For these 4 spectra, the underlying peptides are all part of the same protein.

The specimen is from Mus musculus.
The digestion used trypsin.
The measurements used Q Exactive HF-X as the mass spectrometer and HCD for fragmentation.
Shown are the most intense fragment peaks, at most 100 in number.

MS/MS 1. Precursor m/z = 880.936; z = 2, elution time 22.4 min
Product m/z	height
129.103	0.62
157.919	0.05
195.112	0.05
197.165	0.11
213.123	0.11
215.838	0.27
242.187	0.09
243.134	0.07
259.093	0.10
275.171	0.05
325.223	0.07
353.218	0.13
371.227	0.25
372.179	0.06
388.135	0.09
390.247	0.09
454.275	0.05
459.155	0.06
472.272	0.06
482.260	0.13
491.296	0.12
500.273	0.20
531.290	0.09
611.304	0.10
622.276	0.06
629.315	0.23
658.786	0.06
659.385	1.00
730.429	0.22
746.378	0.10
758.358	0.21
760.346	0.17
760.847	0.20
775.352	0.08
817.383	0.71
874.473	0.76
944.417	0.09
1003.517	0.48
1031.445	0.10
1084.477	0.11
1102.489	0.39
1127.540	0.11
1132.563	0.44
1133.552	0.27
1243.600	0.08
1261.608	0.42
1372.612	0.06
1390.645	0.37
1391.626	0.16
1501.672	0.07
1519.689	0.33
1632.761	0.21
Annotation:
390.247 → y3
491.296 → y4
659.385 → y6
730.429 → y7
874.473 → y9
1003.517 → y10
1132.563 → y11
1261.608 → y12
1390.645 → y13
1519.689 → y14
760.346 → y14^2
1632.761 → y15
242.187 → b2
371.227 → b3
500.273 → b4
629.315 → b5
758.358 → b6
944.417 → b8
1031.445 → b9
1102.489 → b10
129.103 → y1-18
1243.600 → y12-18
1501.672 → y14-18
353.218 → b3-18
482.260 → b4-18
611.304 → b5-18
1084.477 → b10-18
243.134 → internal LE
259.093 → internal EE
372.179 → internal LEE
388.135 → internal EEE
760.847 → y14^2 iso1
Candidates, best first:
1) KLEEEEEGSAPATSRK, firm, 99%

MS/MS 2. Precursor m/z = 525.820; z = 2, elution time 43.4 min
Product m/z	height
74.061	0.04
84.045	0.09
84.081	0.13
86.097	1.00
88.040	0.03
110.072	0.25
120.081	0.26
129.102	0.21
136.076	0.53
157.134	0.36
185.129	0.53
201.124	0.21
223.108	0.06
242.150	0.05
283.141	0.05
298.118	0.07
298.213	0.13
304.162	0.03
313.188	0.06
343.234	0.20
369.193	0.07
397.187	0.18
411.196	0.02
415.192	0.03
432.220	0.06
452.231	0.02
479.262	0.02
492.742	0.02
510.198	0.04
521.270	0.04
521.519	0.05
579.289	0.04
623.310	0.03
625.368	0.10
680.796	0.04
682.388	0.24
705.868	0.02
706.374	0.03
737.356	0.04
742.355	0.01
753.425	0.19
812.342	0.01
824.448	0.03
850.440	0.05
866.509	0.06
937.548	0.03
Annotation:
343.234 → y3
625.368 → y6
313.188 → y6^2
682.388 → y7
753.425 → y8
866.509 → y9
937.548 → y10
185.129 → b2
298.213 → b3
129.102 → y1-18
157.134 → a2
242.150 → internal LAG
283.141 → internal PGQ
84.045 → imm. Q-17
84.081 → imm. K-17
86.097 → imm. L/I
Candidates, best first:
1) LALAGPGQPVK, firm, 99%
Apparently also in the isolation window: DLLHNEDRHDDYFQER [z=4] - y2 304.162, y3 432.220, b4 479.262, y4 579.289, y5 742.355

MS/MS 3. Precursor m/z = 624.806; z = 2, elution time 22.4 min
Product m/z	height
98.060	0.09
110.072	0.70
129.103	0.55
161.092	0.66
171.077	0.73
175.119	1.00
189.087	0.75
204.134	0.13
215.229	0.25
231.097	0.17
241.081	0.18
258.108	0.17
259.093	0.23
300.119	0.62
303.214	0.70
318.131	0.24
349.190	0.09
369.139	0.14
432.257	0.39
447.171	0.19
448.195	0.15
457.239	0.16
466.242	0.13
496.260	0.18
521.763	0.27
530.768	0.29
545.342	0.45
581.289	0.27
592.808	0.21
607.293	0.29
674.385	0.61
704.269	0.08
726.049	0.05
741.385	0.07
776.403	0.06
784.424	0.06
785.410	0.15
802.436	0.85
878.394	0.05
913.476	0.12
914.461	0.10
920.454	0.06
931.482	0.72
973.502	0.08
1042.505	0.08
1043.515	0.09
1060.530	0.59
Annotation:
175.119 → y1
303.214 → y2
432.257 → y3
545.342 → y4
674.385 → y5
802.436 → y6
931.482 → y7
466.242 → y7^2
1060.530 → y8
530.768 → y8^2
581.289 → y9^2
189.087 → b2
318.131 → b3
447.171 → b4
704.269 → b6
784.424 → y6-18
785.410 → y6-17
913.476 → y7-18
914.461 → y7-17
457.239 → y7-18^2
1042.505 → y8-18
1043.515 → y8-17
521.763 → y8-18^2
171.077 → b2-18
300.119 → b3-18
161.092 → a2
231.097 → internal TE
241.081 → internal EE-18
258.108 → internal EQ
259.093 → internal EE
Candidates, best first:
1) STEEQEIEKR, firm, 99%

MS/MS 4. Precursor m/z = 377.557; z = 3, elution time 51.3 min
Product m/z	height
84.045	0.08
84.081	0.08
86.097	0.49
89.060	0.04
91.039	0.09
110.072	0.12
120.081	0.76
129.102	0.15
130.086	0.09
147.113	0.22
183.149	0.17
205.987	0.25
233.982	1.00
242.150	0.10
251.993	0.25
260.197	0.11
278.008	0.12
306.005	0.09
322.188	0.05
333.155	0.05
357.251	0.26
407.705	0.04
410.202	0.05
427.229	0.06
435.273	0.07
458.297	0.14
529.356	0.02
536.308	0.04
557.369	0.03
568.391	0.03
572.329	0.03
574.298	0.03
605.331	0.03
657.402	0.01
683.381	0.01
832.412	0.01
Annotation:
147.113 → y1
260.197 → y2
357.251 → y3
458.297 → y4
557.369 → y5
242.150 → b2
427.229 → b4
574.298 → b5
129.102 → y1-18
130.086 → y1-17
410.202 → b4-17
333.155 → internal QGF
84.045 → imm. Q-17
84.081 → imm. K-17
86.097 → imm. L/I
120.081 → imm. F
Candidates, best first:
1) LQQGFVTPLK, firm, 99%

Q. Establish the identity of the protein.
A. Targeting protein for Xklp2 (Tpx2, A2APB8).

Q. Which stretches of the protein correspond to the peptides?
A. LQQGFVTPLK (66-75), KLEEEEEGSAPATSRK (168-183), STEEQEIEKR (211-220), LALAGPGQPVK (240-250).

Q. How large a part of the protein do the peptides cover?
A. Residue count: 47 covered of 745 total (6%).